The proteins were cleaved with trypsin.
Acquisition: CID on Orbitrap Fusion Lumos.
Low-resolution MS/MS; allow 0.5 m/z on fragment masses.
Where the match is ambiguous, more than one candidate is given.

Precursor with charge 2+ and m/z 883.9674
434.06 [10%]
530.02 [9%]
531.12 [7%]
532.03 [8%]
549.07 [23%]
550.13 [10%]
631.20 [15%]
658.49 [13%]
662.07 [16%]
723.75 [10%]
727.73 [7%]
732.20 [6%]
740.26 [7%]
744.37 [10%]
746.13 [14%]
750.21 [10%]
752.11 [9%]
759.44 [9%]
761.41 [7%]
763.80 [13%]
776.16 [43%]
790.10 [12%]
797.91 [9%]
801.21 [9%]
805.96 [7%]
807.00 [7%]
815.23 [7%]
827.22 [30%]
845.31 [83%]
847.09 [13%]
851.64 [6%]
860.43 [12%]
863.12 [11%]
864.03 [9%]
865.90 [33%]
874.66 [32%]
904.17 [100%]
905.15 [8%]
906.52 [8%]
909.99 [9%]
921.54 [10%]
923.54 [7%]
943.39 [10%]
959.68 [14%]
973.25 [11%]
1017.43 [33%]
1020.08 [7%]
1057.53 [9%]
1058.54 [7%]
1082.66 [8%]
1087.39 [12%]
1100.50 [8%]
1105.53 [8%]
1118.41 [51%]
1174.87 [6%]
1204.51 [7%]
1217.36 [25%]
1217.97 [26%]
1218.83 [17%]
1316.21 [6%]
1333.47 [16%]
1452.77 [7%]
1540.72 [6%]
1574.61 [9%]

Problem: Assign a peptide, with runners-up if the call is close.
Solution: TSVYVVTIQNIDSTAR (confident, 99%)

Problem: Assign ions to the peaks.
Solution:
- y8, 904.17
- b8-H2O, 845.31
- y10, 1118.41
- y7, 776.16
- y9, 1017.43
- precursor-H2O++, 874.66
- y11, 1217.36
- y5, 549.07
- y6, 662.07
- b12, 1333.47
- b6-H2O, 631.20
- b10-H2O, 1087.39
- y14++, 790.10
- b8, 863.12
- b9-H2O, 973.25
- y4, 434.06
- b7, 750.21
- b15-H2O, 1574.61
- y8 isotope, 905.15
- b10, 1105.53
- y13++, 740.26
- b7-H2O, 732.20

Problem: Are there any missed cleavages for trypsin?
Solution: No site was missed.